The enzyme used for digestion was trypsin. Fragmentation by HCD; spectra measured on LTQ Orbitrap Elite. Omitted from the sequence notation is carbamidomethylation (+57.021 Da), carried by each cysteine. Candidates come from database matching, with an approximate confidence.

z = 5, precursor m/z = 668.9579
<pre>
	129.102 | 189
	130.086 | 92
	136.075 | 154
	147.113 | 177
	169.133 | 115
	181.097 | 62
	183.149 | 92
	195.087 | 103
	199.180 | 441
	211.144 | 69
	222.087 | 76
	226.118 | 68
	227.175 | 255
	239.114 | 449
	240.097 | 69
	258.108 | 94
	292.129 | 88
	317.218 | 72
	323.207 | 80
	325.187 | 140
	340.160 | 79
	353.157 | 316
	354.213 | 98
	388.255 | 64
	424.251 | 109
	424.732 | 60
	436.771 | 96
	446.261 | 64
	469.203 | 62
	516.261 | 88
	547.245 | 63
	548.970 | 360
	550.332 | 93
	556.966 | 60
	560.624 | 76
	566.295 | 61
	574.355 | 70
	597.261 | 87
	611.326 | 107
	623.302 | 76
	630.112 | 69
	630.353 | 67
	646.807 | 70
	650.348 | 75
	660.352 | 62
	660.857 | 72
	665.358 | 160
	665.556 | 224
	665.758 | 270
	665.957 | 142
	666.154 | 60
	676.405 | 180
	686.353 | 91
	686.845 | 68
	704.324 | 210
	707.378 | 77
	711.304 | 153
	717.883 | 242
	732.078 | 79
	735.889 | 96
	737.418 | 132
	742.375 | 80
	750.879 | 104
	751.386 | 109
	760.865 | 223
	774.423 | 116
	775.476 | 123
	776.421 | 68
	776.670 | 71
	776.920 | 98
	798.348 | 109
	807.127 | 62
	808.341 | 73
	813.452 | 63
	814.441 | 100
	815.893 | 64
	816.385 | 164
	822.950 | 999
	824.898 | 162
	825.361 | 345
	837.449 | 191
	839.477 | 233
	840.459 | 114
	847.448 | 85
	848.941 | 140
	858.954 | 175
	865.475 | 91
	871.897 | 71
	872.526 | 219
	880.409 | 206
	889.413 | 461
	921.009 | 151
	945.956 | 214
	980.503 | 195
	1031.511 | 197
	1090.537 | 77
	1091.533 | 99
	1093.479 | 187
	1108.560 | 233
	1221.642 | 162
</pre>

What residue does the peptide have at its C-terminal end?
K, lysine.

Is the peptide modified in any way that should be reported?
Modifications to report: none.

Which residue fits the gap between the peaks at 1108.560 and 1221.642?
The interval measures 113.082 and matches leucine or isoleucine (L/I), residue mass 113.084.

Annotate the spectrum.
| m/z | ion |
|---|---|
| 822.950 | y(14)^2 |
| 239.114 | b(2) |
| 548.970 | y(14)^3 |
| 665.758 | precursor-NH3^5 iso1 |
| 717.883 | y(12)^2 |
| 839.477 | y(22)^3 |
| 1108.560 | y(9) |
| 665.556 | precursor-NH3^5 |
| 980.503 | y(8) |
| 129.102 | y(1)-H2O |
| 147.113 | y(1) |
| 1221.642 | y(10) |
| 665.358 | precursor-H2O^5 |
| 136.075 | imm. Y |
| 711.304 | b(6) |
| 921.009 | y(16)^2 |
| 665.957 | precursor-NH3^5 iso2 |
| 848.941 | b(15)^2 |
| 325.187 | int(PLN) |
| 737.418 | y(6) |
| 774.423 | y(13)^2 |
| 424.251 | int(VPLN) |
| 751.386 | b(13)^2 iso1 |
| 611.326 | y(10)^2 |
| 750.879 | b(13)^2 |
| 814.441 | y(14)-NH3^2 |
| 1091.533 | y(9)-NH3 |
| 354.213 | int(KPQ) |
| 258.108 | int(EQ) |
| 550.332 | int(PQKPV) |
| 183.149 | int(PL-CO) |
| 130.086 | y(1)-NH3 |
| 865.475 | y(7) |
| 292.129 | int(QY) |
| 597.261 | b(5) |
| 323.207 | int(PPK) |
| 732.078 | y(19)^3 |
| 340.160 | b(3) |
| 707.378 | b(19)^3 |
| 660.857 | y(11)^2 |
| 317.218 | y(3) |
| 574.355 | y(5) |
| 211.144 | int(PL) |
| 240.097 | int(EQ-H2O) |
| 226.118 | int(PQ) |
| 446.261 | y(4) |
| 469.203 | b(4) |
| 807.127 | y(21)^3 |
| 566.295 | b(15)^3 |
| 666.154 | precursor-NH3^5 iso3 |
| 424.732 | y(7)-NH3^2 |

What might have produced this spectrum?
1. THTEQNNPPKPQKPVPLNVLQDQYKEGIK (confidence 99%)

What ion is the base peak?
The signal at m/z 822.950 is annotated y(14)^2: the last 14 residues (PLNVLQDQYKEGIK), charge 2+.